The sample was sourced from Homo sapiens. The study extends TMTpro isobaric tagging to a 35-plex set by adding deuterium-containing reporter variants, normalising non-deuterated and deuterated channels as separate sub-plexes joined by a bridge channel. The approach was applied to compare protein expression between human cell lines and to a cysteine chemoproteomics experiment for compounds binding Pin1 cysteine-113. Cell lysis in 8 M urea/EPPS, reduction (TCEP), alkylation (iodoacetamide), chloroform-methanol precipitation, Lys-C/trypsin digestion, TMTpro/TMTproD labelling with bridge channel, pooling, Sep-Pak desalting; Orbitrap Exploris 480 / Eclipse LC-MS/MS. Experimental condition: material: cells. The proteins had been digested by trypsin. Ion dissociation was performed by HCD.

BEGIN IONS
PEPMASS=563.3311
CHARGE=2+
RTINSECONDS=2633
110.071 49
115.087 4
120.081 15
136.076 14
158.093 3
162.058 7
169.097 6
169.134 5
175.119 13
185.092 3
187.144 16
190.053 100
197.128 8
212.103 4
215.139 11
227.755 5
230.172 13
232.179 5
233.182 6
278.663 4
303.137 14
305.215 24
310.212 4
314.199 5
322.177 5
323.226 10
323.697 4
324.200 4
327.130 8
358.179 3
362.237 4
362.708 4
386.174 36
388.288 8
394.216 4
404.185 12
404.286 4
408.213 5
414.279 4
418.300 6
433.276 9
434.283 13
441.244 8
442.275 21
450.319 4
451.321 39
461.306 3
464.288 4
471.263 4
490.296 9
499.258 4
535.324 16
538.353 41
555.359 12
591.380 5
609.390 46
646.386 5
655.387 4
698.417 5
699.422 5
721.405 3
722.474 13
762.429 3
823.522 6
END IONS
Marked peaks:
ion	m/z
y1 +K(tmtpro)	451.321
y2 +S	538.353
y3 +A	609.390
y4 +L	722.474
y5 +T	823.522
b1 +(ac)-M(ox)	190.053
b2 +L	303.137
b3 +T	404.185
y3-H2O	591.380
b3-H2O	386.174
b4-H2O	499.258
a1	162.058
int(LT-CO)	187.144
int(LT-H2O)	197.128
int(LT)	215.139
tag ion	305.215
Call: (ac)-M(ox)LTLASK(tmtpro)
Chance of being right: 99%
Formula: C43[13C]7H89N9[15N]2O15S | Precursor error: +3.6 ppm | Matched intensity: 51% | Protein match: NEDD8-conjugating enzyme UBE2F (UBE2F, Q969M7) | Position in protein: 1-7 | Protein's organism: Homo sapiens | Residues whose order the peaks leave open: none